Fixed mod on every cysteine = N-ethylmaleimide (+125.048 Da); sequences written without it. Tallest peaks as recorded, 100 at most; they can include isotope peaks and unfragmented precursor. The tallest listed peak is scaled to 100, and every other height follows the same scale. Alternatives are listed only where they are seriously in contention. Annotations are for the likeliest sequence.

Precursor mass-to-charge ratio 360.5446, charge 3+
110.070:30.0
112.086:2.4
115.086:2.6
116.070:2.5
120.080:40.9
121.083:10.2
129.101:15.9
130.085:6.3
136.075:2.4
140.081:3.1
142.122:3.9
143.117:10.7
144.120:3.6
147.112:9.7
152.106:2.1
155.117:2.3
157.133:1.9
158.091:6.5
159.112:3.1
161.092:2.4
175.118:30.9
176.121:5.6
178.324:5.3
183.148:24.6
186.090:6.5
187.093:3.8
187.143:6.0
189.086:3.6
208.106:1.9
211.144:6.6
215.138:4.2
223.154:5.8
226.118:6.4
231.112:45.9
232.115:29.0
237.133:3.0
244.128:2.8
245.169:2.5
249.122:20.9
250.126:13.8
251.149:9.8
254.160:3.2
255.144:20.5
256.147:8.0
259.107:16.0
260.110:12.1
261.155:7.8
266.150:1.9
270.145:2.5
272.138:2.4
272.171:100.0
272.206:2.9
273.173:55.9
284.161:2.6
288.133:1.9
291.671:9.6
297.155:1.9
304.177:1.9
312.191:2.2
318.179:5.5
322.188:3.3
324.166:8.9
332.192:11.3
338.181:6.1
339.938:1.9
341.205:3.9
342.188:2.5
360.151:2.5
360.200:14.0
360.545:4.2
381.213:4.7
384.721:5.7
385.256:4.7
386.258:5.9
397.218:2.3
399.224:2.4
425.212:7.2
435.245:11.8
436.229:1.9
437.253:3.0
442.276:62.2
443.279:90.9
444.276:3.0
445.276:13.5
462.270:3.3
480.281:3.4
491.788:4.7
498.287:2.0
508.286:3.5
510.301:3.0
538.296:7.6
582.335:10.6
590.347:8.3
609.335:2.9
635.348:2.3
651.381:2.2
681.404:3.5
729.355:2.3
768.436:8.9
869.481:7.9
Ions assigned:
147.112	y1
261.155	y2
332.192	y3
445.276	y4
582.335	y5
291.671	y5++
681.404	y6
341.205	y6++
768.436	y7
384.721	y7++
869.481	y8
435.245	y8++
491.788	y9++
211.144	b2
312.191	b3
399.224	b4
498.287	b5
635.348	b6
318.179	b6++
129.101	y1-H2O
130.085	y1-NH3
244.128	y2-NH3
381.213	b4-H2O
480.281	b5-H2O
183.148	a2
360.545	precursor+++
322.188	int(HIA)
324.166	int(SVH)
425.212	int(TSVH)
436.229	int(HIAN)
437.253	int(SVHI)
110.070	Imm-H
Hits:
1. PLTSVHIANK: 99%
PTMs: none; Chemical formula: C48H82N14O14; Mass error: -1.4 ppm; Explained intensity: 24%; Measured neutral mass: 1078.612 Da; Order taken from the database: none

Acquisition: Species listed for the study: Yarrowia lipolytica and Rhodotorula toruloides. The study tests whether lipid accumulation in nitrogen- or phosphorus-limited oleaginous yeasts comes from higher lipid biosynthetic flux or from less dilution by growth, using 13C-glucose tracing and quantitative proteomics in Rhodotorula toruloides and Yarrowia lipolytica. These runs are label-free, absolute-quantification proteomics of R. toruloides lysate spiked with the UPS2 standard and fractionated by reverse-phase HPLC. The sample: strain: IFO0880; material: cells; method: label-free data-dependent acquisition, Orbitrap Fusion Lumos. Proteins were digested with trypsin. Method used for fragmentation: HCD.